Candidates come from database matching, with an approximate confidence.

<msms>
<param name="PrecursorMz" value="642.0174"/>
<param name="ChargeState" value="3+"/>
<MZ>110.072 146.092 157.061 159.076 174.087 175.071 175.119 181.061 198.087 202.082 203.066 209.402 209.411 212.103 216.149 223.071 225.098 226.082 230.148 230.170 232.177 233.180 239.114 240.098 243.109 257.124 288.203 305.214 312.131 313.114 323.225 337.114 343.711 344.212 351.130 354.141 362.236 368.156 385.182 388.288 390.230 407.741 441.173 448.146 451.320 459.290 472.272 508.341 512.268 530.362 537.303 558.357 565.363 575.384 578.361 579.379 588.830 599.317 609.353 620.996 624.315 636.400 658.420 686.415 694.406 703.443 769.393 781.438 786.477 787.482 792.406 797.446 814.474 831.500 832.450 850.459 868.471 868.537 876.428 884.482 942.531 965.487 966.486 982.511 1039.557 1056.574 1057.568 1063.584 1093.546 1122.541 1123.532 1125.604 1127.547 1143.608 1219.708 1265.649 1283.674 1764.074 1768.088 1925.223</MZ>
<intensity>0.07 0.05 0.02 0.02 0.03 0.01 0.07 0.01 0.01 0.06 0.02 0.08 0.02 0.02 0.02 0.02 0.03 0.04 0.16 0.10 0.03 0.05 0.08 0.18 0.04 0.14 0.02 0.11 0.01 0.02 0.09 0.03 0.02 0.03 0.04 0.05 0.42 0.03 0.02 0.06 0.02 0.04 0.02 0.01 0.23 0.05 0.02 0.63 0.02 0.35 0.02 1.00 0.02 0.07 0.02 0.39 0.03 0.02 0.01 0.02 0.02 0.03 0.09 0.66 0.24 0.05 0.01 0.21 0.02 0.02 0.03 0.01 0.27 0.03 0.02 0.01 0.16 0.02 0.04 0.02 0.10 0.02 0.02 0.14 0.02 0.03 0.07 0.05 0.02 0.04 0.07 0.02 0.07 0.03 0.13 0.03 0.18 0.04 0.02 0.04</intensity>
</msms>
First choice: (+304.21)-GPVQQQNSSDAGK(+304.21) (99%)
Modified residues: a TMTpro tag on the N-terminus and a TMTpro tag on K13 | Formula: C68[13C]14H136N20[15N]4O28 | Theoretical neutral mass: 1923.0307 Da | Matched intensity: 66% | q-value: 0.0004 | Source protein: Ena/VASP-like protein isoform X1 (EVL, A0A9F5MSI2) | Protein positions: 460-472 | Order taken from the database: none
Labelled peaks:
157.061  internal SS-H2O
174.087  internal NS-CO
175.071  internal SS
202.082  internal NS
203.066  internal SD
243.109  internal QN
257.124  internal QQ
305.214  cleaved tag
362.236  b1
385.182  internal QQQ
451.320  y1
459.290  b2
508.341  y2
530.362  a3
558.357  b3
579.379  y3
658.420  a4
686.415  b4
694.406  y4
781.438  y5
786.477  a5
797.446  b5-NH3
814.474  b5
850.459  y6-H2O
868.471  y6
942.531  b6
965.487  y7-NH3
982.511  y7
1039.557  b7-NH3
1056.574  b7
1093.546  y8-NH3
1125.604  b8-H2O
1143.608  b8

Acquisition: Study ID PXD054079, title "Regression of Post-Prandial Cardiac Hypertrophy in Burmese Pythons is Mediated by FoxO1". Species: Python bivittatus. Sample conditions: material: heart ventricle tissue; mixed: pooled feeding timepoints (TMT multiplex). Cleavage enzyme: trypsin. Source instrument: Q Exactive HF-X. Charge deconvolution was applied to those fragments whose charge was readable.